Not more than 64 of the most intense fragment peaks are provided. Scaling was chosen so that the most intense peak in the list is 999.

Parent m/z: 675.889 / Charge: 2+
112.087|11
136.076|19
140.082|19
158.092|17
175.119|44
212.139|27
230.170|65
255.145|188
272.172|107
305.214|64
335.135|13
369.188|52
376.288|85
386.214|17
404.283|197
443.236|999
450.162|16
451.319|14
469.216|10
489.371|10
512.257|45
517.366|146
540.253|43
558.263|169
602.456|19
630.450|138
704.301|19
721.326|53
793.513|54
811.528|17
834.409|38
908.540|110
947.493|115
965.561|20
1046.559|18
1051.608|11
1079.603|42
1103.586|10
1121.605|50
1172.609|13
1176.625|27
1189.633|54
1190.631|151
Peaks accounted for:
  175.119 y1 +R
  272.172 y2 +P
  386.214 y3 +N
  443.236 y4 +G
  558.263 y5 +N[+0.9840]
  721.326 y6 +Y
  834.409 y7 +I
  947.493 y8 +L
  404.283 b1 +[+304.2071]-V
  517.366 b2 +L
  630.450 b3 +I
  793.513 b4 +Y
  908.540 b5 +N[+0.9840]
  965.561 b6 +G
  1079.603 b7 +N
  158.092 y1-17
  255.145 y2-17
  369.188 y3-17
  704.301 y6-17
  376.288 a1
  489.371 a2
  602.456 a3
  1051.608 a7
  450.162 int YN[+0.9840]GN
  112.087 R-17 immonium
  136.076 Y immonium
  305.214 whole tag
Peptide: [+304.2071]-VLIYN[+0.9840]GNPR
Confidence in the match: very strong
Close rivals: n/a
Mods: a TMTpro tag on the N-terminus and deamidation on N5; Cleavages seen: 8 of 8; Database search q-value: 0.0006; Taxon: Mus musculus

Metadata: organism=Mus musculus. The peptides come from proteins digested with trypsin. Mass spectrometer used: Orbitrap Fusion Lumos.